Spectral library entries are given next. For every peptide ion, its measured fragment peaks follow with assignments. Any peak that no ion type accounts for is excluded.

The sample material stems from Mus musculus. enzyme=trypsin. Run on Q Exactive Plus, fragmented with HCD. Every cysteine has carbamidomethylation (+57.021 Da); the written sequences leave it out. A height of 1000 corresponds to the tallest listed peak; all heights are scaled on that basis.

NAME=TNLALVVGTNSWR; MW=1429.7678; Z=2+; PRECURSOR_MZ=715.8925
m/z       intensity assignment
157.133   58        internal LA-CO
158.092   52        y1-NH3
159.092   74        immonium W
175.118   312       y1
185.128   129       internal LA
199.071   64        b2-NH3
200.139   58        internal NL-CO
216.097   942       b2
228.133   94        internal NL
284.196   56        internal ALV
299.171   110       internal NLA
311.170   64        b3-H2O
329.181   584       b3
382.210   96        b4-H2O
383.191   163       b4-NH3
400.219   282       b4
496.272   101       b5-NH3
513.306   120       b5
562.269   68        y4
595.341   65        b6-NH3
612.369   93        b6
663.320   154       y5
720.340   843       y6
802.378   60        y7-NH3
819.409   1000      y7
918.477   936       y8
1031.562  683       y9
1102.596  467       y10
1215.682  119       y11
Probability: 0.99

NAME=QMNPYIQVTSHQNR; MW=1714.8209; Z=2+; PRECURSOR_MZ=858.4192
m/z       intensity assignment
136.075   232       immonium Y
175.119   622       y1
243.078   167       b2-NH3
260.105   265       b2
356.139   275       b3-H2O
357.120   244       b3-NH3
374.149   225       b3
502.267   189       internal PYIQ
617.239   172       b5-NH3
641.313   313       y5
671.845   309       y11^2
742.357   540       y6
841.420   500       y7
849.409   323       p-H2O^2
969.484   995       y8
1082.569  518       y9
1245.627  230       y10
1342.682  1000      y11
1456.719  289       y12
Probability: 0.99

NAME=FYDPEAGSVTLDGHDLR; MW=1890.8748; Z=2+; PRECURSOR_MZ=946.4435
m/z       intensity assignment
136.075   330       immonium Y
175.118   322       y1
185.092   121       internal DP-CO
199.107   224       internal PE-CO
213.087   144       internal DP
227.102   457       internal PE
283.144   523       a2
288.202   847       y2
298.139   361       internal PEA
311.139   184       b2
342.128   229       internal DPE
355.162   118       internal PEAG
403.230   115       y3
426.163   284       b3
597.309   1000      y5
620.818   152       y12^2
712.334   362       y6
723.293   162       b6
724.860   128       y14-H2O^2
733.863   685       y14^2
791.378   121       y15^2
825.417   257       y7
926.466   837       y8
1025.532  387       y9
1112.563  290       y10
1169.587  964       y11
1240.626  644       y12
1369.670  197       y13
1466.719  557       y14
1581.733  155       y15
Probability: 0.99

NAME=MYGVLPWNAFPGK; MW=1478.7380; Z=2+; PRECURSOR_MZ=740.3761
m/z       intensity assignment
104.053   260       immonium M
120.081   1000      immonium F
129.102   634       y1-H2O
130.086   203       y1-NH3
136.075   644       immonium Y
147.113   380       y1
159.092   163       immonium W
204.134   155       y2
267.116   779       a2
270.181   141       internal GVL
295.111   399       b2
301.187   587       y3
320.159   273       internal YGV
352.132   799       b3
373.187   140       internal AFPG
398.180   195       internal PWN
448.258   210       y4
469.219   346       internal PWNA
616.285   298       internal PWNAF
916.466   710       y8
1029.553  235       y9
Probability: 0.99

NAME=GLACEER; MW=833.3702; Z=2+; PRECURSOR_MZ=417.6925
m/z       intensity assignment
84.045    67        immonium E-H2O
86.097    720       immonium L/I
102.055   64        immonium E
112.087   34        immonium R-NH3
133.043   74        immonium C(cam)
143.118   1000      a2
158.092   48        y1-NH3
171.113   368       b2
175.119   293       y1
232.075   60        internal AC
242.150   53        b3
286.151   43        y2-H2O
290.080   27        internal CE
297.121   77        y4^2
304.161   168       y2
433.204   160       y3
593.233   260       y4
664.270   519       y5
Probability: 0.98

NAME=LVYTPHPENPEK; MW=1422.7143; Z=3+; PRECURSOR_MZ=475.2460
m/z       intensity assignment
102.055   131       immonium E
110.071   321       immonium H
129.102   440       y1-H2O
130.086   273       y1-NH3
136.076   399       immonium Y
147.113   455       y1
185.165   770       a2
213.159   147       b2
258.144   299       y2-H2O
276.153   117       y2
341.145   122       internal PEN
373.207   160       y3
487.247   117       y4
713.345   1000      y6
947.456   211       y8
Probability: 0.99